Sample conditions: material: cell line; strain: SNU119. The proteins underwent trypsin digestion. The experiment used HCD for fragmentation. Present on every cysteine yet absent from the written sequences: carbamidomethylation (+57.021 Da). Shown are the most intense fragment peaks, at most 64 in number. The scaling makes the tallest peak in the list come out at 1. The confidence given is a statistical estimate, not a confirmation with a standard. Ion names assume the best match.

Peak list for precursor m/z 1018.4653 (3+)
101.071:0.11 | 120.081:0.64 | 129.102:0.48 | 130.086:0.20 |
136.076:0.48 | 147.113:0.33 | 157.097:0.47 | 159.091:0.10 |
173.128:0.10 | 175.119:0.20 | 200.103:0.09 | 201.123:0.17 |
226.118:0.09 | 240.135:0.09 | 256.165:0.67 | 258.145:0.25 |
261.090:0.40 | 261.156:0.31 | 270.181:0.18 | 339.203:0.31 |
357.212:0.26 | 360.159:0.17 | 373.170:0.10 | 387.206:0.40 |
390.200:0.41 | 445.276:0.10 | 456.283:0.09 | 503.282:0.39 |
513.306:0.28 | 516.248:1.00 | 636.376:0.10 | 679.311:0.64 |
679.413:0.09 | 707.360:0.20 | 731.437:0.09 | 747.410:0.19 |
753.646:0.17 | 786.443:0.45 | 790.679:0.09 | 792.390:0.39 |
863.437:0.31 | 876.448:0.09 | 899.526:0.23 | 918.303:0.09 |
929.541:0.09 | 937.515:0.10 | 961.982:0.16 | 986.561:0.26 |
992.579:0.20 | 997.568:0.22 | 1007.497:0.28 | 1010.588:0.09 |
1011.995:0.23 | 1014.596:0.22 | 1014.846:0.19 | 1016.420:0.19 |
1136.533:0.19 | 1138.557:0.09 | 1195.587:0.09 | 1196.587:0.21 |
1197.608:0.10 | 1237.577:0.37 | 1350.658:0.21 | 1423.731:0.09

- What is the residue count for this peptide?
  24 amino acid residues.

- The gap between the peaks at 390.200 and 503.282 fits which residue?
  The match is leucine or isoleucine (L/I): gap 113.082, residue mass 113.084.

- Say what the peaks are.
  147.113 y1 +K, 390.200 y3 +NE, 503.282 y4 +L, 747.410 y6 +ML, 876.448 y7 +E, 1007.497 y8 +M, 1237.577 y10 +TE, 1350.658 y11 +I, 157.097 b1 +[Carbamyl]-L, 256.165 b2 +V, 387.206 b3 +M, 516.248 b4 +E, 679.311 b5 +Y, 792.390 b6 +L, 863.437 b7 +A, 1136.533 b9 +IC, 130.086 y1-NH3, 258.145 y2-H2O, 373.170 y3-NH3, 129.102 a1, 261.090 internal ME, 360.159 internal VME, 136.076 immonium Y

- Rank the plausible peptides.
  * [Carbamyl]-LVMEYLAICDECYITEMEMLLNEK [firm, 99%]

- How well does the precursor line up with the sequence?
  m/z (calc) = 1018.4610; error = +4.2 ppm.

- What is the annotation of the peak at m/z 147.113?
  The peak at m/z 147.113 is assigned to y1, which represents the last residue (K), charge 1+.

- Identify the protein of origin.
  Glycine--tRNA ligase (GARS1, P41250), residues 514 to 537.